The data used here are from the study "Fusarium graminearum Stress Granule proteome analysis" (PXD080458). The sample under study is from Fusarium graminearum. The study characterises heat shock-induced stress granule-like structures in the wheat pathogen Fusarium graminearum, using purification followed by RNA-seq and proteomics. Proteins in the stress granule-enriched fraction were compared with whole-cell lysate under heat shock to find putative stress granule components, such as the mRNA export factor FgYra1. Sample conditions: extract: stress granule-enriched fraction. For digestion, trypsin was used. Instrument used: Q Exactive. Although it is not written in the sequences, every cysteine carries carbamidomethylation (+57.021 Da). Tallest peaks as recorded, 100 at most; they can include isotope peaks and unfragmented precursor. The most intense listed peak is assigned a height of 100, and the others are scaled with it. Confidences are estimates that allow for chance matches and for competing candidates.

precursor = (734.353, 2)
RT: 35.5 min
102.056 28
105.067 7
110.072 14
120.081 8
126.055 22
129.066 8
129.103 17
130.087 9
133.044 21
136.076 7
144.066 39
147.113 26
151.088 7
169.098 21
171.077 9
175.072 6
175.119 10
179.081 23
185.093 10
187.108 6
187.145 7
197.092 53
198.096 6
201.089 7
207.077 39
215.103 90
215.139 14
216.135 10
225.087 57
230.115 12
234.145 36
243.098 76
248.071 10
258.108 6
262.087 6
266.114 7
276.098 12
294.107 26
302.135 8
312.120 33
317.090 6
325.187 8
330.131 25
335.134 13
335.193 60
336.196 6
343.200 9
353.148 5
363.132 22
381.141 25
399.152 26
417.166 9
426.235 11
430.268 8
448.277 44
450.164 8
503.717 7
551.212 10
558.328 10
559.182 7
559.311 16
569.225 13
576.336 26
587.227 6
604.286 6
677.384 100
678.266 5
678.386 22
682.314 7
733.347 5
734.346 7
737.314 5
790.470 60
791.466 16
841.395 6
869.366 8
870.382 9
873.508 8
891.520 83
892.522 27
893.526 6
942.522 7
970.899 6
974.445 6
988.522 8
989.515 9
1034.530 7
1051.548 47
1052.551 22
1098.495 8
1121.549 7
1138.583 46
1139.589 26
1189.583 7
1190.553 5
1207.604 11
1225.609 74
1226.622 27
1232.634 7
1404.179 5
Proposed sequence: [Acetyl]-EASSCTLTQLTSK (prob. 0.80)
Neutral mass: 1466.691 Da
Assignments:
147.113	y1
234.145	y2
335.193	y3
448.277	y4
576.336	y5
677.384	y6
790.470	y7
891.520	y8
1051.548	y9
1138.583	y10
1225.609	y11
243.098	b2
330.131	b3
417.166	b4
129.103	y1-18
130.087	y1-17
216.135	y2-18
430.268	y4-18
558.328	y5-18
559.311	y5-17
873.508	y8-18
1034.530	y9-17
1121.549	y10-17
1207.604	y11-18
225.087	b2-18
312.120	b3-18
399.152	b4-18
559.182	b5-18
144.066	a1
215.103	a2
302.135	a3
175.072	int SS
187.145	int TL-28
215.139	int TL
230.115	int TQ
248.071	int SC
262.087	int CT
325.187	int LTQ-18
343.200	int LTQ
102.056	imm. E
133.044	imm. C(cam)
336.196	y3 M+1
678.386	y6 M+1
892.522	y8 M+1
893.526	y8 M+2
1052.551	y9 M+1
1139.589	y10 M+1
1226.622	y11 M+1